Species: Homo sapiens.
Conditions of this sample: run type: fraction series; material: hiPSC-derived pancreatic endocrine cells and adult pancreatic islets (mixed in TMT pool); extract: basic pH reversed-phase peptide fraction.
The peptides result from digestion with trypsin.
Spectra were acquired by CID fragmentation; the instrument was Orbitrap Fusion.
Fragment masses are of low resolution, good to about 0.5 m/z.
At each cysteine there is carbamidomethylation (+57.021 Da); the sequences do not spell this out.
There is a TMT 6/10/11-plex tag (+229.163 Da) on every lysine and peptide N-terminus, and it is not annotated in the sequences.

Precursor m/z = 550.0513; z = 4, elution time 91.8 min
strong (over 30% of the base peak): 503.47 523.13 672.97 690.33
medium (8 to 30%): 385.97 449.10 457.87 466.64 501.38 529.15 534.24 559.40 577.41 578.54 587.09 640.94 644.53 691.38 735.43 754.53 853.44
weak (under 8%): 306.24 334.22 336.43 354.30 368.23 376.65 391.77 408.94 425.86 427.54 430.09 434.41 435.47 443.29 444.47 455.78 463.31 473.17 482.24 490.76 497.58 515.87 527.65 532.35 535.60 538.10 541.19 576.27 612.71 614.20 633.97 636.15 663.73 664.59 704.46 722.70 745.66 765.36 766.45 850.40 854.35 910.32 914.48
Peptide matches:
#1 FLSLYGDQIDM[Oxidation]HRK, very high
PTMs: oxidation on M11
Chemical formula: C93[13C]8H159N23[15N]2O27S
Mass error: -0.3 ppm
Explained intensity: 54%
Bond coverage: 6 of 13
Taxon: Homo sapiens
Observed mass: 2196.176 Da
Order taken from the database: F1-L4, I9-H12, R13-K14
Identified fragments: 672.97 is y9^2+ | 690.33 is b4 | 503.47 is y10^3+ | 523.13 is y6^2+ | 754.53 is y10^2+ | 644.53 is y8^2+ | 449.10 is y9^3+ | 587.09 is y7^2+ | 577.41 is b3 or b8^2+ | 853.44 is b5 | 559.40 is b3-18 | 532.35 is y2